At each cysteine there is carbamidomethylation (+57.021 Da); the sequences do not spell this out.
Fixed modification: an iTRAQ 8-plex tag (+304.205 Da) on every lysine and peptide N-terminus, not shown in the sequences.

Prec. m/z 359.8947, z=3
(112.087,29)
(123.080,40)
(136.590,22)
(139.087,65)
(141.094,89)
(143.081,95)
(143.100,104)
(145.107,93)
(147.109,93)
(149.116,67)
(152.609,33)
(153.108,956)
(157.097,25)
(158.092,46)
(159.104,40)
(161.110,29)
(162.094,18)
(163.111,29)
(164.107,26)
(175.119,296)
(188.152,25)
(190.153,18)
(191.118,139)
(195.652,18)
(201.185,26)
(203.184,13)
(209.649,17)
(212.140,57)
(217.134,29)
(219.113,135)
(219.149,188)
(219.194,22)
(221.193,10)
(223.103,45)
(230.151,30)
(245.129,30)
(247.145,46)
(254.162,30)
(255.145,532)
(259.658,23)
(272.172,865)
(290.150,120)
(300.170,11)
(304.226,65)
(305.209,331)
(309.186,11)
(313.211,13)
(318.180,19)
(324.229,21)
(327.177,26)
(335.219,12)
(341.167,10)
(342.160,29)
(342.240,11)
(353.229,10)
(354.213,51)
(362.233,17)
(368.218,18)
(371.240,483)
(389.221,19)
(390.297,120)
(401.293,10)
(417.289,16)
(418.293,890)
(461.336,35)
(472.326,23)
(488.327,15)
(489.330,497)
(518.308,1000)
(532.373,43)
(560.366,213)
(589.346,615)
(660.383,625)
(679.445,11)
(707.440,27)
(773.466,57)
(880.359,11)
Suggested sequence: IAAFVPR
Probability: 99%
Bonds covered: 6 of 6
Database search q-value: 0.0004
Protein match: 40S ribosomal protein S23 (PTTT1_LOCUS29225, A0A8J9S7H6)
Position in protein: 81-87
Precursor neutral mass: 1076.662 Da
Residues whose order the peaks leave open: none
Peaks accounted for: imm. R-NH3 at 112.087; y2++ at 136.590; int. AA at 143.081; y1-NH3 at 158.092; y1 at 175.119; int. AF-CO at 191.118; int. AF at 219.113; int. FV-CO at 219.149; int. FV at 247.145; y2-H2O at 254.162; y2-NH3 at 255.145; y4++ at 259.658; y2 at 272.172; int. AAF at 290.150; int. AFV at 318.180; y3-H2O at 353.229; y3 at 371.240; int. AAFV at 389.221; b1 at 418.293; a2 at 461.336; b2 at 489.330; y4 at 518.308; a3 at 532.373; b3 at 560.366; y5 at 589.346; y6 at 660.383; a4 at 679.445; b4 at 707.440

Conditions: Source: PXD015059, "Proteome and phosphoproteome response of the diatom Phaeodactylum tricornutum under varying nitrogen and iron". Sample origin: Phaeodactylum tricornutum. The proteins had been digested by trypsin. Instrument for these spectra: LTQ Orbitrap Velos.